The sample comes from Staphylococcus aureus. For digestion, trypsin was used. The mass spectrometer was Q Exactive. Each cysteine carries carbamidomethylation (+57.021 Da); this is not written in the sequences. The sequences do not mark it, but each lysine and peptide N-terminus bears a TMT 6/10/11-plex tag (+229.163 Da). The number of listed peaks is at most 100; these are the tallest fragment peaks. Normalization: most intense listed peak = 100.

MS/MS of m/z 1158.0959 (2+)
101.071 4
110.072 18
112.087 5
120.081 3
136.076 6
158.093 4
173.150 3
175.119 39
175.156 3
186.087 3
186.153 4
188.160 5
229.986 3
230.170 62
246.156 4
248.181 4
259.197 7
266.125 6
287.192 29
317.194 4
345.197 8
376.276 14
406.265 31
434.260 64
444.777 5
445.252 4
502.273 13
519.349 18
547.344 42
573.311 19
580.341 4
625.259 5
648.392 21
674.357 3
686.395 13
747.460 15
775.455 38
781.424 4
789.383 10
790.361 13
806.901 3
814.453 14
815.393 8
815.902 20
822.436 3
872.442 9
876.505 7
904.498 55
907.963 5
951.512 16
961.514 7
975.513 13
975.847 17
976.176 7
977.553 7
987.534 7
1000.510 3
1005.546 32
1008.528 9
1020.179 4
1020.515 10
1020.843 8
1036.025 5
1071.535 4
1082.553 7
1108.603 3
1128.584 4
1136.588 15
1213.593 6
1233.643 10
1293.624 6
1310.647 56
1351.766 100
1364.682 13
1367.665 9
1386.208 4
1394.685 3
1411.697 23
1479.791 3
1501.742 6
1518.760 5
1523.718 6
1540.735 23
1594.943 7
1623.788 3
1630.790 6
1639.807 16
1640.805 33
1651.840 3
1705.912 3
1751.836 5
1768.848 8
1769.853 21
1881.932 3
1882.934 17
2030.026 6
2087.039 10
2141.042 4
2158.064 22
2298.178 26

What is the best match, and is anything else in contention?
{"GFLEVETPMMHQIAGGAAAR": "99%"}

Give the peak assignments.
175.119 y1+, 246.156 y2+, 317.194 y3+, 445.252 y5+, 502.273 y6+, 573.311 y7+, 686.395 y8+, 814.453 y9+, 951.512 y10+, 1082.553 y11+, 1213.593 y12+, 1310.647 y13+, 1411.697 y14+, 1540.735 y15+, 1639.807 y16+, 1768.848 y17+, 1881.932 y18+, 287.192 b1+, 434.260 b2+, 547.344 b3+, 775.455 b5+, 904.498 b6+, 1005.546 b7+, 1233.643 b9+, 1364.682 b10+, 1501.742 b11+, 158.093 y1-NH3+, 1293.624 y13-NH3+, 1523.718 y15-NH3+, 1751.836 y17-NH3+, 987.534 b7-H2O+, 259.197 a1+, 406.265 a2+, 519.349 a3+, 747.460 a5+, 876.505 a6+, 977.553 a7+, 186.087 int. AGG, 266.125 int. HQ, 625.259 int. PMMHQ, 101.071 imm. Q, 110.072 imm. H, 112.087 imm. R-NH3, 120.081 imm. F, 230.170 intact tag

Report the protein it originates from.
Lysine--tRNA ligase (lysS, Q53638), residues 194 to 213 (other genes whose proteins hold it: 2).